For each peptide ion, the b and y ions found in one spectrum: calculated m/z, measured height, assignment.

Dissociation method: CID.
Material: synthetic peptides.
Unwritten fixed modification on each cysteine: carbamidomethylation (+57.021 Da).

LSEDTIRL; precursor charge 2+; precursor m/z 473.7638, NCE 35
201.123: 41 <b2>
288.203: 23 <y2>
330.166: 5 <b3>
373.706: 14 <y6²⁺>
401.287: 19 <y3>
408.217: 66 <b7²⁺>
417.222: 16 <y7²⁺>
445.193: 22 <b4>
502.335: 21 <y4>
546.241: 7 <b5>
617.362: 44 <y5>
659.325: 6 <b6>
746.404: 100 <y6>
815.426: 15 <b7>
833.436: 40 <y7>

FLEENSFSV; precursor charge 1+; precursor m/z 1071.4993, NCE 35
352.187: 1 <y3>
390.202: 9 <b3>
439.219: 3 <y4>
519.245: 17 <b4>
553.262: 11 <y5>
633.288: 27 <b5>
682.304: 13 <y6>
720.320: 47 <b6>
811.347: 23 <y7>
867.388: 100 <b7>
924.431: 3 <y8>
954.420: 64 <b8>

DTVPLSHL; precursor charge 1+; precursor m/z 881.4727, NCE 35
269.161: 6 <y2>
356.193: 9 <y3>
413.203: 2 <b4>
526.287: 1 <b5>
566.330: 100 <y5>
613.319: 2 <b6>
665.398: 6 <y6>
750.378: 35 <b7>
766.446: 13 <y7>

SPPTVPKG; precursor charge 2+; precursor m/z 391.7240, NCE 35
185.092: 30 <b2>
282.145: 3 <b3>
299.682: 42 <y6²⁺>
301.187: 10 <y3>
348.208: 18 <y7²⁺>
354.208: 3 <b7²⁺>
383.193: 40 <b4>
400.255: 2 <y4>
482.261: 6 <b5>
501.303: 6 <y5>
579.314: 1 <b6>
598.356: 100 <y6>

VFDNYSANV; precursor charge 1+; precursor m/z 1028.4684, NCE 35
362.171: 3 <b3>
390.198: 3 <y4>
476.214: 8 <b4>
553.262: 11 <y5>
639.277: 78 <b5>
667.305: 12 <y6>
726.309: 24 <b6>
782.332: 18 <y7>
797.346: 99 <b7>
911.389: 100 <b8>
929.400: 8 <y8>

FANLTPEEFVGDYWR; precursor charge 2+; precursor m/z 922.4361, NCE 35
333.156: 2 <b3>
361.198: 2 <y2>
446.240: 3 <b4>
524.262: 3 <y3>
547.287: 13 <b5>
639.289: 2 <y4>
649.296: 1 <y10²⁺>
696.310: 14 <y5>
699.820: 3 <y11²⁺>
756.362: 18 <y12²⁺>
795.378: 5 <y6>
813.383: 3 <y13²⁺>
902.425: 2 <b8>
942.447: 5 <y7>
1049.494: 2 <b9>
1071.489: 2 <y8>
1148.562: 6 <b10>
1205.584: 1 <b11>
1297.585: 100 <y10>
1320.611: 2 <b12>
1398.632: 18 <y11>
1483.674: 1 <b13>
1511.717: 4 <y12>
1669.753: 2 <b14>

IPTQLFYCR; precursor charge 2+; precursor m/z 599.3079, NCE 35
211.144: 2 <b2>
312.192: 5 <b3>
323.144: 2 <y4²⁺>
335.150: 5 <y2>
440.250: 10 <b4>
443.716: 1 <y6²⁺>
494.239: 4 <y7²⁺>
498.213: 17 <y3>
542.766: 100 <y8²⁺>
553.334: 9 <b5>
645.281: 38 <y4>
700.403: 3 <b6>
758.365: 29 <y5>
886.424: 14 <y6>
987.472: 21 <y7>
1084.524: 6 <y8>

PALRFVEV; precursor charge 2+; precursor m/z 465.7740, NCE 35
169.097: 8 <b2>
247.129: 5 <y2>
282.181: 2 <b3>
293.179: 1 <b5²⁺>
342.713: 11 <b6²⁺>
346.197: 1 <y3>
407.235: 100 <b7²⁺>
417.248: 5 <y7²⁺>
438.282: 12 <b4>
585.351: 4 <b5>
649.367: 5 <y5>
684.419: 39 <b6>
762.451: 17 <y6>
813.462: 28 <b7>
833.488: 7 <y7>